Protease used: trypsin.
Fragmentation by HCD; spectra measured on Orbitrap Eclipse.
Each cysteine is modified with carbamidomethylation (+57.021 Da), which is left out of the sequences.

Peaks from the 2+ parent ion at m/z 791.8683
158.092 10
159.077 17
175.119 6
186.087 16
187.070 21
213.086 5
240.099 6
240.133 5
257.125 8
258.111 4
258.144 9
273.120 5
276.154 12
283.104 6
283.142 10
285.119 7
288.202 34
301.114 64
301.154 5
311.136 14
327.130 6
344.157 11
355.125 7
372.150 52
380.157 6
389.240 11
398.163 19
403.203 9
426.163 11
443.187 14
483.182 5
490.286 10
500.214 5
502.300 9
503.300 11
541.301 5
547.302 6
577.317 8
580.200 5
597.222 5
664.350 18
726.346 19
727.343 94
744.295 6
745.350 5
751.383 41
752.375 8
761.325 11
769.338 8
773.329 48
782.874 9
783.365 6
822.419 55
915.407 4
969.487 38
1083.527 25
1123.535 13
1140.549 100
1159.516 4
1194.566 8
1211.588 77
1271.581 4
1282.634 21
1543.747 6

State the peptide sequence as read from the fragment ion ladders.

The precursor at m/z 791.8683 with charge 2+ has a neutral mass of 1581.722 Da.

Start at 19.018 (water plus a proton) and follow the y series from the C-terminus:
y2 276.154: +257.136 = perhaps A + W, or E + K, or R + T (order unknown)
y3 389.240: +113.086 = L/I
y4 490.286: +101.046 = T
y5 577.317: +87.031 = S
y6 664.350: +87.033 = S
y7 751.383: +87.033 = S
y8 822.419: +71.036 = A
y9 969.487: +147.068 = F
y10 1083.527: +114.040 = N
y11 1140.549: +57.022 = G
y12 1211.588: +71.039 = A
y13 1282.634: +71.046 = A
Between the last y ion and the whole peptide (MH+): 300.10 = a stretch of undetermined residues

We read the b series from the N-terminus, starting from a proton (1.007):
b? 187.070: +186.063 = perhaps W, or A + D, or E + G (order unknown)
b? 301.114: +114.044 = N
b? 372.150: +71.036 = A
b? 443.187: +71.037 = A
b? 500.214: +57.027 = G
b? 761.325: +261.111 = perhaps F + N (order unknown)

These steps get as far as [186.063]NAAGNFASSSTL[257.136], leaving the gaps open. L = Leu or Ile.

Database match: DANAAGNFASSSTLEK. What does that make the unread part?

The gap of 186.063 is DA, calculated 186.064.
The gap of 257.136 is EK, calculated 257.138.
The whole peptide comes to 1581.727 Da, against 1581.722 measured.

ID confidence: 99%
Matched peaks:
158.092	internal AN-CO
159.077	a2
186.087	internal AN
187.070	b2
257.125	internal ANA
258.144	y2-H2O
273.120	a3
276.154	y2
283.104	b3-H2O
301.114	b3
344.157	a4
355.125	b4-NH3
372.150	b4
389.240	y3
403.203	y8-NH3++
426.163	b5-NH3
443.187	b5
483.182	b6-NH3
490.286	y4
500.214	b6
577.317	y5
597.222	b7-NH3
664.350	y6
744.295	b8-NH3
751.383	y7
761.325	b8
783.365	precursor-NH3++
822.419	y8
969.487	y9
1083.527	y10
1123.535	y11-NH3
1140.549	y11
1194.566	y12-NH3
1211.588	y12
1282.634	y13